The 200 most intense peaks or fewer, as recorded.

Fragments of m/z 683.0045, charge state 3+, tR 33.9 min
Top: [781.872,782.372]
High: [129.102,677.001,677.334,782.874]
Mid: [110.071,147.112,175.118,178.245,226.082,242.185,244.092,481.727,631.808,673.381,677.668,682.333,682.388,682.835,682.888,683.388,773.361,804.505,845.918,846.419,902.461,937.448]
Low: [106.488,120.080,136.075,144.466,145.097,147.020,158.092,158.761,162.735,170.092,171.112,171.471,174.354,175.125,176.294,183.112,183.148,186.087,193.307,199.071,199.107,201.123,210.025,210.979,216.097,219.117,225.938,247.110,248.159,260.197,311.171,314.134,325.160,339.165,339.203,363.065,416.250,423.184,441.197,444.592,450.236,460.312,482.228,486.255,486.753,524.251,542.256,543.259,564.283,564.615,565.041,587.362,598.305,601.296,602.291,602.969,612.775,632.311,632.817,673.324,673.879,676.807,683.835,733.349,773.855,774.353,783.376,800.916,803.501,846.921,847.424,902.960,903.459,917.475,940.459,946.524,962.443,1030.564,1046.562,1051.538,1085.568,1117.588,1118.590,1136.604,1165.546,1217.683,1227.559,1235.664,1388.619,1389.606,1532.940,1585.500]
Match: ENIKPLQFDLENC[Carbamidomethyl]RDR 0.99
PTMs: carbamidomethylation on C13
Chemical formula: C86H139N27O29S
Bond coverage: 8 of 15
Precursor neutral mass: 2045.992 Da
Fragment ions:
- y(1), 175.118
- y(7), 962.443
- y(7)++, 481.727
- y(9)++, 612.775
- y(10)++, 676.807
- y(11)++, 733.349
- y(12)++, 781.872
- y(13)++, 845.918
- y(13)+++, 564.283
- y(14)++, 902.461
- b(2), 244.092
- b(9), 1085.568
- y(1)-NH3, 158.092
- y(12)-NH3++, 773.361
- b(2)-H2O, 226.082
- b(3)-H2O, 339.165
- b(6)-H2O++, 339.203
- a(2), 216.097
- prec-H2O+++, 677.001
- internal-IK, 242.185
- internal-PLQFD, 601.296
- imm. F, 120.080
- y(7)++ iso1, 482.228
- y(13)+++ iso1, 564.615
- prec-H2O+++ iso1, 677.334
- prec-H2O+++ iso2, 677.668
- y(12)++ iso1, 782.372
- y(12)++ iso2, 782.874
- y(12)++ iso3, 783.376
- y(13)++ iso1, 846.419
- y(13)++ iso2, 846.921
- y(13)++ iso3, 847.424
- y(14)++ iso1, 902.960
- y(14)++ iso2, 903.459

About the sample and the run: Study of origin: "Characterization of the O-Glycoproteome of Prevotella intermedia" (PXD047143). The sample was taken from Prevotella intermedia ATCC 25611 = DSM 20706. The sample: strain: ATCC 25611. Enzymatic digestion was performed using trypsin. These spectra were measured on Orbitrap Fusion Lumos.